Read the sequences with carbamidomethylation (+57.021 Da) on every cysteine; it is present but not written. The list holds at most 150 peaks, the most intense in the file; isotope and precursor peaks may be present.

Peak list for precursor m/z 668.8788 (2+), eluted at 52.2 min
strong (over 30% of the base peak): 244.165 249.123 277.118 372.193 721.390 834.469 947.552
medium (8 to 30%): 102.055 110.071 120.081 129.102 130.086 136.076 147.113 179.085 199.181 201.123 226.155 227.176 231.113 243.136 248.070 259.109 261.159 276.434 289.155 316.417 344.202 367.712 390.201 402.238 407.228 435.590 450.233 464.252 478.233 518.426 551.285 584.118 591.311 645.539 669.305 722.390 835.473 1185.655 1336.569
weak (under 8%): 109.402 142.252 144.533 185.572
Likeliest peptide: EFILLGLSGYPK
Match confidence: 99%
Mods: none | Elemental formula: C65H101N13O17 | Calculated monoisotopic mass: 1335.7438 Da | Error: -0.6 ppm | Share of listed intensity explained: 74% | Cleavages seen: 9 of 11 | Order not shown by the fragments: E1-F2, G6-L7
Annotated peaks: 147.113 -> y1 | 244.165 -> y2 | 407.228 -> y3 | 464.252 -> y4 | 551.285 -> y5 | 721.390 -> y7 | 834.469 -> y8 | 947.552 -> y9 | 277.118 -> b2 | 390.201 -> b3 | 129.102 -> y1-H2O | 130.086 -> y1-NH3 | 226.155 -> y2-H2O | 259.109 -> b2-H2O | 372.193 -> b3-H2O | 102.055 -> a1 | 249.123 -> a2 | 199.181 -> IL-CO internal | 201.123 -> LS internal | 227.176 -> IL internal | 261.159 -> FI internal | 120.081 -> F immonium | 136.076 -> Y immonium | 722.390 -> y7 13C | 835.473 -> y8 13C

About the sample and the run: Experimental condition: run type: standard. Fragmentation by HCD. Source: synthetic peptides.